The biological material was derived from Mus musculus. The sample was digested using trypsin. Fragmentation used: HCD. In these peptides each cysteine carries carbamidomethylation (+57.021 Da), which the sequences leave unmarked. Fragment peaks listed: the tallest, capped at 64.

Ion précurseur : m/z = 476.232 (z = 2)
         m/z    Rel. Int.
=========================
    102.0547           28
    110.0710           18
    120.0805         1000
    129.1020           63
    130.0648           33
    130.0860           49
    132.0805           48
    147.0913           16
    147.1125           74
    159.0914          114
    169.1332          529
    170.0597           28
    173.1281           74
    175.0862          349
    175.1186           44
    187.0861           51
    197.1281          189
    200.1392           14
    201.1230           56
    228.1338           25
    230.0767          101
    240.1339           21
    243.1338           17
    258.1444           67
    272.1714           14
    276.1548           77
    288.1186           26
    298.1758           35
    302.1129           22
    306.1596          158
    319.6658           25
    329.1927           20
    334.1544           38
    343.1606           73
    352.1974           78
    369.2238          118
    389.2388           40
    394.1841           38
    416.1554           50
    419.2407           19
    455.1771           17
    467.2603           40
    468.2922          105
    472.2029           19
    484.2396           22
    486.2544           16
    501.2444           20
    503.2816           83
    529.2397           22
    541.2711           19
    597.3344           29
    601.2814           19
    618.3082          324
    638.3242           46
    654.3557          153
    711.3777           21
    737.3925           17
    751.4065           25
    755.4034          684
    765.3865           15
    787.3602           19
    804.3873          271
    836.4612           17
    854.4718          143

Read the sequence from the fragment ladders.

For precursor m/z 476.232 and charge 2+: neutral mass 950.449 Da.

y ions in order from the C-terminus, measured from water plus a proton (19.018):
y1 147.1125: +128.0947 = K
y2 276.1548: +129.0423 = E
y3 389.2388: +113.0840 = L/I
y4 503.2816: +114.0428 = N
y5 618.3082: +115.0266 = D
y6 804.3873: +186.0791 = W
MH+ exceeds the last y ion by 147.07, corresponding to F

Sequence matched: FWDNLEK (theoretical mass 950.450 Da). Caveat: nothing in these steps tells L from I.

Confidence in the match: 99%
Ions assigned: {"147.1125": "y1", "276.1548": "y2", "389.2388": "y3", "503.2816": "y4", "618.3082": "y5", "804.3873": "y6", "334.1544": "b2", "129.1020": "y1-H2O", "130.0860": "y1-NH3", "258.1444": "y2-H2O", "486.2544": "y4-NH3", "601.2814": "y5-NH3", "787.3602": "y6-NH3", "394.1841": "y6-NH3^2", "306.1596": "a2", "343.1606": "internal DNL", "416.1554": "internal WDN", "472.2029": "internal DNLE", "529.2397": "internal WDNL", "102.0547": "immonium E", "120.0805": "immonium F", "159.0914": "immonium W"}